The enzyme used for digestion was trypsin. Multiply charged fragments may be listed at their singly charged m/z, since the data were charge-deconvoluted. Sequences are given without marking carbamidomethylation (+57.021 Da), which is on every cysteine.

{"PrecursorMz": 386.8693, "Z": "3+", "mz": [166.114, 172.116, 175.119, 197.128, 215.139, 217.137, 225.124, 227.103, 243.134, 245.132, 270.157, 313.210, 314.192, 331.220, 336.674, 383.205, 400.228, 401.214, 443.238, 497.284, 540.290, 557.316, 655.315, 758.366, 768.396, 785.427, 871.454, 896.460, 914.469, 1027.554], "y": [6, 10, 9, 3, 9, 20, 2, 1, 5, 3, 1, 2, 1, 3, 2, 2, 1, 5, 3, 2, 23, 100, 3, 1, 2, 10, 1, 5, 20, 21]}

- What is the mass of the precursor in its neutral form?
  That works out to 1157.586 Da: (m/z − 1.00728) × 3.

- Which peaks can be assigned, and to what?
  166.114 y2++
175.119 y1+
215.139 internal LE-CO
217.137 a2+
225.124 internal LE-H2O
227.103 internal PE
243.134 internal LE
245.132 b2+
270.157 y4-H2O++
313.210 y2-H2O+
314.192 y2-NH3+
331.220 y2+
336.674 y5++
383.205 internal PER
443.238 y3-NH3+
540.290 y4-NH3+
557.316 y4+
655.315 y5-NH3+
768.396 y6-NH3+
785.427 y6+
896.460 y7-H2O+
914.469 y7+
1027.554 y8+

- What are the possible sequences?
  MLELDPERR (near certain)

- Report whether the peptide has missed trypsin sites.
  No cut occurred after R8, so the count is 1.

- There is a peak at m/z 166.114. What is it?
  You are looking at y2++ at m/z 166.114, which corresponds to the last 2 residues (RR), charge 2+.